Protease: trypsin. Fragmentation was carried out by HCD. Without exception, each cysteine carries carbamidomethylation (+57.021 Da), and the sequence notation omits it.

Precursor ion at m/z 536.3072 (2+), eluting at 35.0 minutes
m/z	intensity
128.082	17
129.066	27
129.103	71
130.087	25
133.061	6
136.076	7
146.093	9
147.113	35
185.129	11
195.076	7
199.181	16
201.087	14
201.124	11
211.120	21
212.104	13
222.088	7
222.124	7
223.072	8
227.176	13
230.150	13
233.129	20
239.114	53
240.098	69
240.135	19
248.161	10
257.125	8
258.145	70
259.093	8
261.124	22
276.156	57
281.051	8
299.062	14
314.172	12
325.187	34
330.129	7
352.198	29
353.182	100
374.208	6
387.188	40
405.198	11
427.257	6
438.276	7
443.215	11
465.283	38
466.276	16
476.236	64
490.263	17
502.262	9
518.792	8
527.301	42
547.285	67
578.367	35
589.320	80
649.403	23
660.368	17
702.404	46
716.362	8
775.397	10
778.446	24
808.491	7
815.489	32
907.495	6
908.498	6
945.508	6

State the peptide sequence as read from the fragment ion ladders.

Neutral precursor mass: 1070.600 Da, from m/z 536.3072 at charge 2+.

y series | from C-terminus | start H2O + H+ (19.018):
y1 147.113: +128.095 = K
y2 276.156: +129.043 = E
y3 405.198: +129.042 = E
y4 476.236: +71.038 = A
y5 589.320: +113.084 = L/I
y6 702.404: +113.084 = L/I
y7 815.489: +113.085 = L/I
Taking the last y ion from MH+ leaves 256.12 = a mass that would fit Q + Q

That gives [256.12]LLLAEEK; these steps do not settle the rest. Any L could be I.

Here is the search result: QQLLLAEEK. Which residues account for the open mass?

256.12: QQ, 256.117 by calculation
Whole peptide: calculated 1070.597 Da, measured 1070.600.

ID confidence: 0.99
Matched peaks: 147.11 is y1, 276.16 is y2, 405.20 is y3, 476.24 is y4, 589.32 is y5, 702.40 is y6, 815.49 is y7, 257.13 is b2, 129.10 is y1-H2O, 130.09 is y1-NH3, 258.15 is y2-H2O, 387.19 is y3-H2O, 239.11 is b2-H2O, 240.10 is b2-NH3, 352.20 is b3-H2O, 353.18 is b3-NH3, 465.28 is b4-H2O, 578.37 is b5-H2O, 649.40 is b6-H2O, 778.45 is b7-H2O, 907.50 is b8-H2O, 527.30 is p-H2O²⁺, 185.13 is int(LA), 199.18 is int(LL-CO), 201.09 is int(AE), 227.18 is int(LL), 259.09 is int(EE), 314.17 is int(LAE), 330.13 is int(AEE), 427.26 is int(LLAE), 443.22 is int(LAEE), 908.50 is b8-H2O 13C